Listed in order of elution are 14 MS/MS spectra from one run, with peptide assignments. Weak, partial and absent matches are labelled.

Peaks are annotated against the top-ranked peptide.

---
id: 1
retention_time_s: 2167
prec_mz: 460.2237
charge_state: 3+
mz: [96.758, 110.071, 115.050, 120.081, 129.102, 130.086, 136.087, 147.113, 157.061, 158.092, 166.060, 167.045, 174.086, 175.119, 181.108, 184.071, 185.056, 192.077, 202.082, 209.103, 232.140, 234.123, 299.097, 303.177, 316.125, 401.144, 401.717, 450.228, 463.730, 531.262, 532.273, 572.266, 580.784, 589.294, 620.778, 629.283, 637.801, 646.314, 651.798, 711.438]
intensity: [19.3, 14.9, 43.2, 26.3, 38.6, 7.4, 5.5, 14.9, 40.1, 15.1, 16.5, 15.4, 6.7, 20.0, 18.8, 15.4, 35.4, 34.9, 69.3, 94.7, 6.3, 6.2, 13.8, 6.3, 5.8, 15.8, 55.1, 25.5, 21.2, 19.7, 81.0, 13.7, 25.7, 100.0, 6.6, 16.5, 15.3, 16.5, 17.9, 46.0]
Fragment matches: -
Matches: none found
Observed mass: 1377.649 Da

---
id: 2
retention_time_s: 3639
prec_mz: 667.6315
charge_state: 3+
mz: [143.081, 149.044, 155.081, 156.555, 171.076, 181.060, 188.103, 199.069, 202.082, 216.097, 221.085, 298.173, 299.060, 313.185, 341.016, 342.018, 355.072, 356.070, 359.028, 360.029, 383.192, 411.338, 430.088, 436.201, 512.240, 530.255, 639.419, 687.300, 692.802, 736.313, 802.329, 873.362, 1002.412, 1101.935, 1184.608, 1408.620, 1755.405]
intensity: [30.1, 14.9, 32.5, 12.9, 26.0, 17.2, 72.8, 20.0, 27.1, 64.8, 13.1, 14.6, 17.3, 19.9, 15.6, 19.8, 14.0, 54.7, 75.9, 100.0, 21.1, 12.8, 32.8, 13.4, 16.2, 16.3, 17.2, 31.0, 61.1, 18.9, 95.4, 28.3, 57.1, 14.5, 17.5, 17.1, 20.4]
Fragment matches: -
Matches: no peptide assigned
Observed mass: 1999.873 Da

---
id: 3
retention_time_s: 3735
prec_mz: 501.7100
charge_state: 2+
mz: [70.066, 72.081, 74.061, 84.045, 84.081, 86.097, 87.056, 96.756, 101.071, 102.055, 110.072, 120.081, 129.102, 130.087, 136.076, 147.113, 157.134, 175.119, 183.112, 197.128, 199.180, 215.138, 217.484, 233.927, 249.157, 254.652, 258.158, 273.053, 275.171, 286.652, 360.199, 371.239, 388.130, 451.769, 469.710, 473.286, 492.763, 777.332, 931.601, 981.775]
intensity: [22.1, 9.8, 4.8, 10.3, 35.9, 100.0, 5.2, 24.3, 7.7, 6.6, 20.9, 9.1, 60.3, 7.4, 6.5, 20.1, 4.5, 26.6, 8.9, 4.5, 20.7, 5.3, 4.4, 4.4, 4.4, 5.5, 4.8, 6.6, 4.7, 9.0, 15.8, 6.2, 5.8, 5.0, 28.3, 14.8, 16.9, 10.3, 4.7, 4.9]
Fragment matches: -
Matches: no peptide assigned
Observed mass: 1001.405 Da

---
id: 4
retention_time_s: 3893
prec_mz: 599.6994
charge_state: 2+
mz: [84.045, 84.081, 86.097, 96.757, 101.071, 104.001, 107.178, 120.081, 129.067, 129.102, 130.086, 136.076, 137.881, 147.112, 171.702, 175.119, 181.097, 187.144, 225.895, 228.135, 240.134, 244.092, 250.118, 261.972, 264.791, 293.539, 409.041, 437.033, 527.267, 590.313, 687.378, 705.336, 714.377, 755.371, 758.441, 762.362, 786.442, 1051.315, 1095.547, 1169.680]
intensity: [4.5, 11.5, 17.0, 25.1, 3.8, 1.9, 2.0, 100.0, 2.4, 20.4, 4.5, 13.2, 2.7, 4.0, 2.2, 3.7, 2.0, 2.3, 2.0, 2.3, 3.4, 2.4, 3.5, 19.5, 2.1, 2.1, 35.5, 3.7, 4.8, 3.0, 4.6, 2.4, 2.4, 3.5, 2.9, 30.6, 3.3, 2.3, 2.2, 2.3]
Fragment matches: -
Matches: unknown
Observed mass: 1197.384 Da

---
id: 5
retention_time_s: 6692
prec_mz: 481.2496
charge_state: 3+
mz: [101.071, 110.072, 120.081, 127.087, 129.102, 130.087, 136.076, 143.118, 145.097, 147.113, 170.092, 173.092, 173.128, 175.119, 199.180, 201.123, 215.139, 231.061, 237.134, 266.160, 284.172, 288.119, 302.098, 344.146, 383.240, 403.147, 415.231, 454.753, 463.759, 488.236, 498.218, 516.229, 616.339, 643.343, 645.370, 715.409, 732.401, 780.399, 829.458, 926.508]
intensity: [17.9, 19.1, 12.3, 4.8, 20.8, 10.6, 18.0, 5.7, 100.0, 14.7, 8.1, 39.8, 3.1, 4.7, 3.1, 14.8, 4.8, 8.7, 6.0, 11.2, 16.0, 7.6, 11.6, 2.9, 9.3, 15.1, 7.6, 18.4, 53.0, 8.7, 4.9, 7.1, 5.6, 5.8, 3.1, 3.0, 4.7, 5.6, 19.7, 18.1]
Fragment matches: -
Matches: not identified
Observed mass: 1440.727 Da

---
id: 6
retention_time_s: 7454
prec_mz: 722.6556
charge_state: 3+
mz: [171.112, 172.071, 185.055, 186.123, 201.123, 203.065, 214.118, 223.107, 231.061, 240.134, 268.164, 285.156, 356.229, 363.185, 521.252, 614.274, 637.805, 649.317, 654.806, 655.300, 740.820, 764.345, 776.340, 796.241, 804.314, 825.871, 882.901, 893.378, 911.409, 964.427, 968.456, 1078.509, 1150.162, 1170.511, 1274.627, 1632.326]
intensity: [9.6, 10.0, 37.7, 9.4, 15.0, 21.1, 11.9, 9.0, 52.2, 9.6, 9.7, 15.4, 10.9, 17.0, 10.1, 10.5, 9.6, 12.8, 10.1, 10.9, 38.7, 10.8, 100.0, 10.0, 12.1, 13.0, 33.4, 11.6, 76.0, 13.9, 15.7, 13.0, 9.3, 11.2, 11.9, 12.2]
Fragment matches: -
Matches: unidentified
Observed mass: 2164.945 Da

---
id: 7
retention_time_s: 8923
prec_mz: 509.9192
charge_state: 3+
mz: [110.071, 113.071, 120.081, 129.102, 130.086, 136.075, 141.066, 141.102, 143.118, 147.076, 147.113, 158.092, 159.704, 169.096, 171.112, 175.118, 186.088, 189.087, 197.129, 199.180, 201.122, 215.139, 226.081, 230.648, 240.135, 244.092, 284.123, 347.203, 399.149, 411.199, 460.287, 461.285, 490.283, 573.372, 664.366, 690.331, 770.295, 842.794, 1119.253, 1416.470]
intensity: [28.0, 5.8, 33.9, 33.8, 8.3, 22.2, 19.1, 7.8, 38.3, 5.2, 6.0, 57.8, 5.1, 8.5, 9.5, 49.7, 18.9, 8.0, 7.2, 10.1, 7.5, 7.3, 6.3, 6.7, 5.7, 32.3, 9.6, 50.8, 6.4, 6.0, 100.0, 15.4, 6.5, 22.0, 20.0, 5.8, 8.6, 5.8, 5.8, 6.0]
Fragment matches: -
Matches: unassigned
Observed mass: 1526.736 Da

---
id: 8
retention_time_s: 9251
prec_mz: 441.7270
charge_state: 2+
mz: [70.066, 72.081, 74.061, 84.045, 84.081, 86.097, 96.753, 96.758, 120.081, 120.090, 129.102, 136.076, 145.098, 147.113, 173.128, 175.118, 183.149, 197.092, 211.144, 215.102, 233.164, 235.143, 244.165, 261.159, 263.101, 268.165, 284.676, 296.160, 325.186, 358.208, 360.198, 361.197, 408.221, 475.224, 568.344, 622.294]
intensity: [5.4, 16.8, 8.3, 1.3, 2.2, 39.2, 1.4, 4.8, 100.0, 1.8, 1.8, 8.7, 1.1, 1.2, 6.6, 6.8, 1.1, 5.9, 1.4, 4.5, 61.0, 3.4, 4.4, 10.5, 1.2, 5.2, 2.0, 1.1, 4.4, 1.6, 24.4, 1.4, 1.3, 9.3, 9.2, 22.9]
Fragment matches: -
Matches: none found
Observed mass: 881.439 Da

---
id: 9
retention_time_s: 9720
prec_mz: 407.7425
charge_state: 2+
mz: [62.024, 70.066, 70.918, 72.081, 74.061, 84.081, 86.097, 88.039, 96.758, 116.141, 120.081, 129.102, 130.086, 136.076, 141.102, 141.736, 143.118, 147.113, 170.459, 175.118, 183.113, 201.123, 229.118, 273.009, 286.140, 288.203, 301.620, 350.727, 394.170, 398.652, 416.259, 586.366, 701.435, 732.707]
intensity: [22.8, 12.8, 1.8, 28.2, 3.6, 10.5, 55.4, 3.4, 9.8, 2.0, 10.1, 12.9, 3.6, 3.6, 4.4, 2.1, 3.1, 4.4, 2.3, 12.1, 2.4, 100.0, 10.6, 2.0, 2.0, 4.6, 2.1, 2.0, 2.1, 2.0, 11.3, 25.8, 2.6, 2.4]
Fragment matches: 86.097 -> imm L/I; 88.039 -> a1; 175.118 -> y1; 201.123 -> a2; 229.118 -> b2; 286.140 -> b3; 288.203 -> y2; 416.259 -> y3; 586.366 -> y5
Matches:
1. DLGLQIR, 65%
Observed mass: 813.470 Da

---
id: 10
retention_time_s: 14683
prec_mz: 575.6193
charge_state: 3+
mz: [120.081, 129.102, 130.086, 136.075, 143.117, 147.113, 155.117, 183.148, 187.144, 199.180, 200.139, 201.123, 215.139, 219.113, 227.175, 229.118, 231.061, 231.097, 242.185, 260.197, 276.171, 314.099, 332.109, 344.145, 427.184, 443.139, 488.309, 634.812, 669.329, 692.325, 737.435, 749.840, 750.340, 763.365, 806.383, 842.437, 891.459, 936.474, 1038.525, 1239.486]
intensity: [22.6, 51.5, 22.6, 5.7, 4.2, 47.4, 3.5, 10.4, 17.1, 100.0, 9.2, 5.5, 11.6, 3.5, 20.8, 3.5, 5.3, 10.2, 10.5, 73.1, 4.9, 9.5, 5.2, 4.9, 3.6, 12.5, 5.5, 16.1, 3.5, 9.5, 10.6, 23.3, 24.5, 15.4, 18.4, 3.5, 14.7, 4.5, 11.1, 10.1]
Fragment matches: -
Matches: unknown
Observed mass: 1723.836 Da

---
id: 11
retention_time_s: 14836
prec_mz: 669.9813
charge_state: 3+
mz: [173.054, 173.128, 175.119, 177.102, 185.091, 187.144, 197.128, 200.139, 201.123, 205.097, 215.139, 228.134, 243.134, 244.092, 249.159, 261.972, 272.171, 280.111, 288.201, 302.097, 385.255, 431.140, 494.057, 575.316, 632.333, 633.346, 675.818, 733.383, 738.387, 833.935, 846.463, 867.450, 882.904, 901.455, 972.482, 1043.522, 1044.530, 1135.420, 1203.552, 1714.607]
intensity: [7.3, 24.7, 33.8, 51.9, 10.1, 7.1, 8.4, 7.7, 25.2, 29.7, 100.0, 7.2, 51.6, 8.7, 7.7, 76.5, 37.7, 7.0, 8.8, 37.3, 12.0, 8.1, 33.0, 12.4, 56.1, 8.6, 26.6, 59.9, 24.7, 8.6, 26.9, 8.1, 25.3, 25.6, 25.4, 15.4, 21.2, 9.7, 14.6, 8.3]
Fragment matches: -
Matches: unknown
Observed mass: 2006.922 Da
Part of the spectrum fits: LEGDEIFC(cam)AAYSHELPR [z=3] - 175.119 -> y1; 243.134 -> b2; 272.171 -> y2; 385.255 -> y3; 738.387 -> y6; 901.455 -> y7; 1043.522 -> y9; 1203.552 -> y10

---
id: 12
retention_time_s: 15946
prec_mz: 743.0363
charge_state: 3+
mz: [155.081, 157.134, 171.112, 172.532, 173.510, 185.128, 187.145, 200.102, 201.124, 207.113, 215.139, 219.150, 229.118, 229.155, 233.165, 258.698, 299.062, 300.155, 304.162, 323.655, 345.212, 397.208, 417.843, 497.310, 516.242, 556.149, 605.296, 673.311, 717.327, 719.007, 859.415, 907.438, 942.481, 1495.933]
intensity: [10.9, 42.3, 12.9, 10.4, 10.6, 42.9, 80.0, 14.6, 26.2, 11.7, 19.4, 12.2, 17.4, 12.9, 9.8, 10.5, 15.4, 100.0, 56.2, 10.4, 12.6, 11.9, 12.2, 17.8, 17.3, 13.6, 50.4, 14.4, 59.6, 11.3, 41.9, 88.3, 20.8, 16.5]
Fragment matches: -
Matches: no confident match
Observed mass: 2226.087 Da

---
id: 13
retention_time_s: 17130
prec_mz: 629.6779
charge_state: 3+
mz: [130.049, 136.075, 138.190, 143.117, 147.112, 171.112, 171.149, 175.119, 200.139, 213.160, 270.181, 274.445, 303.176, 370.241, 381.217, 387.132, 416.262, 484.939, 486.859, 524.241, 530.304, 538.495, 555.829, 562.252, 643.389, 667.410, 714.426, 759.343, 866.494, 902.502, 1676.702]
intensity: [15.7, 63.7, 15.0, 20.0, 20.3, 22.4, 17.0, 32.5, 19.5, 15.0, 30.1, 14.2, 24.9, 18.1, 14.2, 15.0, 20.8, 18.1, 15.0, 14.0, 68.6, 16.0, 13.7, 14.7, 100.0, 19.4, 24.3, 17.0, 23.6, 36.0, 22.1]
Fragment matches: -
Matches: not identified
Observed mass: 1886.012 Da

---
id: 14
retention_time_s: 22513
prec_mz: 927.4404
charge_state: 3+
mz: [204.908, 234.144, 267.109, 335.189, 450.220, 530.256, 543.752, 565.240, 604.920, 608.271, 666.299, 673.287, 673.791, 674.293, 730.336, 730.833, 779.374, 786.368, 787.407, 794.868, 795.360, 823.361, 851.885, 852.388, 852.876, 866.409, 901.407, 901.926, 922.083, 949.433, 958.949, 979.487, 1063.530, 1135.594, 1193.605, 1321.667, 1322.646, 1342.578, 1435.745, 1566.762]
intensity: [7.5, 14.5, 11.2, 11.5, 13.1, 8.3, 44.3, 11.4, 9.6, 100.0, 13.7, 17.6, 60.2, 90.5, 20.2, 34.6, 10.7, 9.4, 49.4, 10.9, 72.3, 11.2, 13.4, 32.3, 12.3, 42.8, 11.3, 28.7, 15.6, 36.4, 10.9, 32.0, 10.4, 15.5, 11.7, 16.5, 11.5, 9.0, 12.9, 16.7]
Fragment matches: -
Matches: unassigned
Observed mass: 2779.299 Da

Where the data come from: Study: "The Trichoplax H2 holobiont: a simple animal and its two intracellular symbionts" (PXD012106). The specimen is from Trichoplax sp. H2. Proteolytic enzyme: trypsin. Tandem mass spectra were obtained on Q Exactive by means of HCD fragmentation.